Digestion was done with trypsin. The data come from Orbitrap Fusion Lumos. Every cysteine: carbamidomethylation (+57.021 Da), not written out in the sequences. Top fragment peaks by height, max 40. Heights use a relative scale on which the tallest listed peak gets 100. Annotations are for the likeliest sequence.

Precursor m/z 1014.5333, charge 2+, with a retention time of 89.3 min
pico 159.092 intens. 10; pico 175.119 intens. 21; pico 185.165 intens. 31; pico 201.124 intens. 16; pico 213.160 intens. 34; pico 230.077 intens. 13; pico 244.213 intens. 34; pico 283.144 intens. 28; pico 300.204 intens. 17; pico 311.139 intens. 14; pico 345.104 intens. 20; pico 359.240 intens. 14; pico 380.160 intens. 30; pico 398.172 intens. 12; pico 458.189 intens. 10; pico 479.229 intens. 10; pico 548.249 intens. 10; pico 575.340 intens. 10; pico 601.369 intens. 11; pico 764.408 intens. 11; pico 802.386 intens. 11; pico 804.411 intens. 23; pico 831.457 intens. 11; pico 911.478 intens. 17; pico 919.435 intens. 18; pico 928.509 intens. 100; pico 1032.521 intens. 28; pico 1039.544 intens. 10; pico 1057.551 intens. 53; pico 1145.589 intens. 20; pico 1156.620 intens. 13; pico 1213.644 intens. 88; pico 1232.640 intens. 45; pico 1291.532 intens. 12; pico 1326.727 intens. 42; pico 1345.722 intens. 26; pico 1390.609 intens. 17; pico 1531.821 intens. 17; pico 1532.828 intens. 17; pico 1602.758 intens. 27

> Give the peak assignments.
230.077 = int(DGG); 283.144 = a2; 311.139 = b2; 345.104 = int(DGGD); 380.160 = b3-H2O; 398.172 = b3; 479.229 = b4-H2O; 575.340 = y5; 804.411 = y8; 919.435 = y9; 1032.521 = y10; 1232.640 = y12; 1345.722 = y13; 1531.821 = y15; 1532.828 = y15 13C

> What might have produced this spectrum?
{"YFSVSVLSIIDGGDSDILK": "near certain, 99%"}

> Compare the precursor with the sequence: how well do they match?
Calculation gives m/z 1014.5304, hence an error of +2.8 ppm.

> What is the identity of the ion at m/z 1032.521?
The peak at m/z 1032.521 is assigned to y10, which represents the last 10 residues (IDGGDSDILK), charge 1+.

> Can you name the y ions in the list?
y5, y8, y9, y10, y12, y13 and y15.